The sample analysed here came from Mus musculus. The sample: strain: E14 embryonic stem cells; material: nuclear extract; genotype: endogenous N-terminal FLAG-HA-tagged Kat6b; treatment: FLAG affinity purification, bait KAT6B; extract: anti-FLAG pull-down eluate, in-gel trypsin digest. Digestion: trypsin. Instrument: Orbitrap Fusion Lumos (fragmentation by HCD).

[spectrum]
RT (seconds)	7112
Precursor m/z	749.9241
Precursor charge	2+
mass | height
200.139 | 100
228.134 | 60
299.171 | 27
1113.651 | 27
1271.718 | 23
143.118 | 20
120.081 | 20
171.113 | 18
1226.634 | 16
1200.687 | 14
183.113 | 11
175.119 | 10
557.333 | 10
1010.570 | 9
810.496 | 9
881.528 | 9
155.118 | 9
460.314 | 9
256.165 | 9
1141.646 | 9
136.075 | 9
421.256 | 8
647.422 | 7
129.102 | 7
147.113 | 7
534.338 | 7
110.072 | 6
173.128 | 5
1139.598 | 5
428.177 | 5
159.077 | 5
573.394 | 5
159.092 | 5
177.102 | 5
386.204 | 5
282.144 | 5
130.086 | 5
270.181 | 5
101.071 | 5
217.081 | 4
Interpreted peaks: 147.113 y1 | 460.314 y4 | 573.394 y5 | 1113.651 y10 | 557.333 y10++ | 1200.687 y11 | 1271.718 y12 | 228.134 b2 | 299.171 b3 | 386.204 b4 | 129.102 y1-H2O | 130.086 y1-NH3 | 282.144 b3-NH3 | 200.139 a2 | 159.077 internal AS | 428.177 internal PSQD | 101.071 imm Q
Suggested sequence: NIASPSQDLLSLLK (confidence 0.90)
PTMs: none | Mass error: -4.4 ppm | Share of listed intensity explained: 60% | Backbone bonds with an ion: 6 of 13 | Residues the ladder does not order: N1-I2, P5-L9, S11-L13